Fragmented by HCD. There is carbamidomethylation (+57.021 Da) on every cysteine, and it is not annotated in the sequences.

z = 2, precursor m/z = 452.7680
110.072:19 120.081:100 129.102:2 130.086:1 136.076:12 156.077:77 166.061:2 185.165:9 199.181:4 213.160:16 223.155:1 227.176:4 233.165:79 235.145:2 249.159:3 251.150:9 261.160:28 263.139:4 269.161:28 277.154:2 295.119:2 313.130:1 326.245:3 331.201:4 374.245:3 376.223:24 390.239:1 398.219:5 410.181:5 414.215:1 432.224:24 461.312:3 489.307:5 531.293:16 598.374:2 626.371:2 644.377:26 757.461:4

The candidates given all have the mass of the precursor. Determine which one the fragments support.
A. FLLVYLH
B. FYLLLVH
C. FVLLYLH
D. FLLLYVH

A, peptide FLLVYLH.

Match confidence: 99%
Labelled peaks:
110.072,H immonium
120.081,F immonium
136.076,Y immonium
156.077,y1
185.165,int. LV-CO
199.181,int. LL-CO
213.160,int. LV
227.176,int. LL
233.165,a2
235.145,int. VY-CO
249.159,int. YL-CO
251.150,y2-H2O
261.160,b2
263.139,int. VY
269.161,y2
277.154,int. YL
326.245,int. LLV
374.245,b3
376.223,int. LVY
414.215,y3-H2O
432.224,y3
489.307,int. LLVY
531.293,y4
644.377,y5
757.461,y6